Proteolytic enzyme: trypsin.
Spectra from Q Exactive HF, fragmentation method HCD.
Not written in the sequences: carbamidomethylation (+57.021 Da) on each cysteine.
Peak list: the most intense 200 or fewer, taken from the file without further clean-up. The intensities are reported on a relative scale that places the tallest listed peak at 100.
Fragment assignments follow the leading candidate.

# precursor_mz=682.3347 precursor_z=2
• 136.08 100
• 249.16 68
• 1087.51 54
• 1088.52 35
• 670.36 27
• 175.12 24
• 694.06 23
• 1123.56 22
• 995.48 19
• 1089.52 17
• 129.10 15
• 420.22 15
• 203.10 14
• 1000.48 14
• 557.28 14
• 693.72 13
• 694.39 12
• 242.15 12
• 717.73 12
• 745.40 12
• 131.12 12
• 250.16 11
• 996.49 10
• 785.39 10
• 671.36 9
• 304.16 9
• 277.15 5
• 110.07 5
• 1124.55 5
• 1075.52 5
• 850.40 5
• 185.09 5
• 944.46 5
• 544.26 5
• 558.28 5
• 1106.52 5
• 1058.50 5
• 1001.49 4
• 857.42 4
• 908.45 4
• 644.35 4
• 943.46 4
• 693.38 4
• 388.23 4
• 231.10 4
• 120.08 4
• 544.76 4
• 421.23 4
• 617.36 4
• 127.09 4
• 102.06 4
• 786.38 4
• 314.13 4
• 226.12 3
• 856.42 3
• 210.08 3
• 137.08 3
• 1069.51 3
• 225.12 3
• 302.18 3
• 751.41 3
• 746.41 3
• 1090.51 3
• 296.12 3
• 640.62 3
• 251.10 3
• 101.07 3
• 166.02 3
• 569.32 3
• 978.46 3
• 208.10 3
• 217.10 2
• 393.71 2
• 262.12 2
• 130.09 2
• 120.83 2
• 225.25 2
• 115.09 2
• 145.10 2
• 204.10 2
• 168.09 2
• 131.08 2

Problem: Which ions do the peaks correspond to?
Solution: [(110.07, "H immonium"), (136.08, "Y immonium"), (137.08, "Y immonium isotope"), (175.12, "y(1)"), (249.16, "a(2)"), (250.16, "a(2) isotope"), (277.15, "b(2)"), (420.22, "y(4)"), (421.23, "y(4) isotope"), (544.26, "y(11)++"), (544.76, "y(11)++ isotope"), (557.28, "y(5)"), (558.28, "y(5) isotope"), (670.36, "y(6)"), (671.36, "y(6) isotope"), (785.39, "y(7)"), (856.42, "y(8)"), (943.46, "y(9)"), (944.46, "b(9)"), (1000.48, "y(10)"), (1069.51, "y(11)-H2O"), (1087.51, "y(11)"), (1088.52, "y(11) isotope"), (1089.52, "y(11) 2nd isotope")]

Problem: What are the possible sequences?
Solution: YISGSADLHGSTR, 0.99

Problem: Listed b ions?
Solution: b2 and b9.

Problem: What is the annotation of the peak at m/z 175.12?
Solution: m/z 175.12, ion y(1), the last residue (R), charge 1+.

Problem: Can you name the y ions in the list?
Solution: y1, y4, y5, y6, y7, y8, y9, y10 and y11.

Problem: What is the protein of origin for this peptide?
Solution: Transketolase (PTTT1_LOCUS46362, A0A8J9SVE5), residues 391 to 403.